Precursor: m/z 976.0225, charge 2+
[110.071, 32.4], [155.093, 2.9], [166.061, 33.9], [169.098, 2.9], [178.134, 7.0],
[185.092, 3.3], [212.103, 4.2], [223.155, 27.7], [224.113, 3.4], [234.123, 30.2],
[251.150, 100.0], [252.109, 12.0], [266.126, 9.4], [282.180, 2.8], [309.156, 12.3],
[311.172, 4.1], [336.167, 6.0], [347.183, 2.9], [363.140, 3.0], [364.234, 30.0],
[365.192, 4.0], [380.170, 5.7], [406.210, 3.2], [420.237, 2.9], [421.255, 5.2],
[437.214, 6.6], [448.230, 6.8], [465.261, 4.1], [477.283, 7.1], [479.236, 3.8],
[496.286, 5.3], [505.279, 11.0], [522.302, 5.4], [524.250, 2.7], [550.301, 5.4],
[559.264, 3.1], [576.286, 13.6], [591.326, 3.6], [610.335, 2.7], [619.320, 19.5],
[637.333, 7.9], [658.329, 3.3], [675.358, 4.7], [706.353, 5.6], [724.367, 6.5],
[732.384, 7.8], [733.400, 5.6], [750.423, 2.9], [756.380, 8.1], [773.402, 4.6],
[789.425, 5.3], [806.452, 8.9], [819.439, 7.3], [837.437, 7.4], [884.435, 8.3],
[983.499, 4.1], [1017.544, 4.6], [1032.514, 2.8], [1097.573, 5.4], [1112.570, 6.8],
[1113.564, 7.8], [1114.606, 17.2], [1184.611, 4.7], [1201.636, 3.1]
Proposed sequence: IHIGESLSPPNPVNHQVL, probability 99%
Monoisotopic mass: 1950.0323 Da; Intensity explained: 69%; Cleavages seen: 11 of 17
Fragment ions: imm. H = 110.071, int(SP) = 185.092, int(PN) = 212.103, a2 = 223.155, int(NH-CO) = 224.113, b2 = 251.150, int(NH) = 252.109, int(HQ) = 266.126, int(PPN) = 309.156, int(NPV) = 311.172, b3 = 364.234, int(HQV) = 365.192, int(NHQ) = 380.170, int(PPNP) = 406.210, b4 = 421.255, int(HIGE) = 437.214, int(PVNH) = 448.230, int(VNHQ) = 479.236, y4 = 496.286, int(PPNPV) = 505.279, a5 = 522.302, b5 = 550.301, int(PVNHQ) = 576.286, y5 = 610.335, b6-H2O = 619.320, b6 = 637.333, int(PVNHQV) = 675.358, b7 = 750.423, y7-NH3 = 789.425, y7 = 806.452, b8-H2O = 819.439, b8 = 837.437, y9 = 1017.544, y10-NH3 = 1097.573, y10 = 1114.606, y11-NH3 = 1184.611, y11 = 1201.636

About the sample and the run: These are HCD spectra. Material: synthetic peptides.